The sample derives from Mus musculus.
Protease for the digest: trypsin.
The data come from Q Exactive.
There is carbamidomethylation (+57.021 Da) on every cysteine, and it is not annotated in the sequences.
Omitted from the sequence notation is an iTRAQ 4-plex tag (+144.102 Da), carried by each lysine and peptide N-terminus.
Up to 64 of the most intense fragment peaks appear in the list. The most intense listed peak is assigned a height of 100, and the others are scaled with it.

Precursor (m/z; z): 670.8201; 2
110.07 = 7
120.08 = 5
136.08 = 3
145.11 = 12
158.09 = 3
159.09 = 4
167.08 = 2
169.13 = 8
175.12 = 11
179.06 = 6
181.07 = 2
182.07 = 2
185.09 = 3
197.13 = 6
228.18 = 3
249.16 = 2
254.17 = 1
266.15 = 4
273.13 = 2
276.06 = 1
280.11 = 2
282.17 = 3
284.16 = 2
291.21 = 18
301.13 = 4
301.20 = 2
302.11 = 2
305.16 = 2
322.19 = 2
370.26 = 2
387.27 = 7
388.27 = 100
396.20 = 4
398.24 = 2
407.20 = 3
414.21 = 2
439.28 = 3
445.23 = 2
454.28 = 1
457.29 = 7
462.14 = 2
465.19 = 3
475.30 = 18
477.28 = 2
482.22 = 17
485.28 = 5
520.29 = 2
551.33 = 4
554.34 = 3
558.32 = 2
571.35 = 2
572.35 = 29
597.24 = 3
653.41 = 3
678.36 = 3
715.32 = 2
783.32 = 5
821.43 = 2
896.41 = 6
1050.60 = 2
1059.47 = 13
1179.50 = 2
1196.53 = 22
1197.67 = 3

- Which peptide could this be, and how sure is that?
  HYLWDCFR [99%]

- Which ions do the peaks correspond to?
  110.07 [Imm-H]; 120.08 [Imm-F]; 136.08 [Imm-Y]; 145.11 [tag ion]; 158.09 [y1-NH3]; 159.09 [Imm-W]; 175.12 [y1]; 254.17 [a1]; 282.17 [b1]; 305.16 [y2-NH3]; 322.19 [y2]; 445.23 [b2]; 462.14 [int WDC]; 465.19 [y3-NH3]; 482.22 [y3]; 558.32 [b3]; 597.24 [y4]; 783.32 [y5]; 896.41 [y6]; 1059.47 [y7]

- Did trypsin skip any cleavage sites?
  None.